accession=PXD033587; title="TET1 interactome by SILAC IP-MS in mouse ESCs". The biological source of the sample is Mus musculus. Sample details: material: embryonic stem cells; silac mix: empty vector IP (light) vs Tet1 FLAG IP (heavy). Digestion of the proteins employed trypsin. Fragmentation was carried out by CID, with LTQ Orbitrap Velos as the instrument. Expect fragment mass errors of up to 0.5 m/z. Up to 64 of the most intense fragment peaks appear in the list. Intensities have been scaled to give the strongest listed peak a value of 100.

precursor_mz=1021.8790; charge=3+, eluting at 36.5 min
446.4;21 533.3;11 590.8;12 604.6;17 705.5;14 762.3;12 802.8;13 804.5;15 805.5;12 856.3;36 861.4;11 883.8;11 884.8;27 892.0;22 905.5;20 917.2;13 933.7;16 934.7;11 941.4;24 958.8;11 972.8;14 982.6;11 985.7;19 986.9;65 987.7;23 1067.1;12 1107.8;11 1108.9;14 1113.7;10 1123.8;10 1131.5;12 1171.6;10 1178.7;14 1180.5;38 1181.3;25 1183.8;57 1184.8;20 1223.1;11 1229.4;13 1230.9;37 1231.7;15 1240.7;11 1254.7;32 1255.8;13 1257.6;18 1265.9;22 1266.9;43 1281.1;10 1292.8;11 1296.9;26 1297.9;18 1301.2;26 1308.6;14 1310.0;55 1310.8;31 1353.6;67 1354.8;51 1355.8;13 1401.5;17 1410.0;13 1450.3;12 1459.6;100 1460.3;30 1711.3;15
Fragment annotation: y4 446.4, y5 533.3, y6 604.6, y7 or y13^2 705.5, y8 804.5, y16^2 856.3, b15^2 884.8, y17^2 905.5, y9 933.7, y9 isotope 934.7, b16^2 941.4, b20^2 1180.5, y11 1183.8, y11 isotope 1184.8, b21^2 1230.9, b10 1254.7, b10 isotope 1255.8, y12 1296.9, y12 isotope 1297.9, b23^2 1310.0, b11 or b24^2 1353.6, b25^2 or y13 1410.0, b26-H2O^2 1450.3, b26^2 1459.6
Hits:
1) VNSEQEH(cam)FLIVPFGLLYSEVTASSLVK (very low)
2) (cam)-VNSEQEHFLIVPFGLLYSEVTASSLVK (very low)
3) VNSEQE(cam)HFLIVPFGLLYSEVTASSLVK (very low)
4) VNSE(cam)QEHFLIVPFGLLYSEVTASSLVK (very low)
Localization is not certain.
Observed mass: 3062.615 Da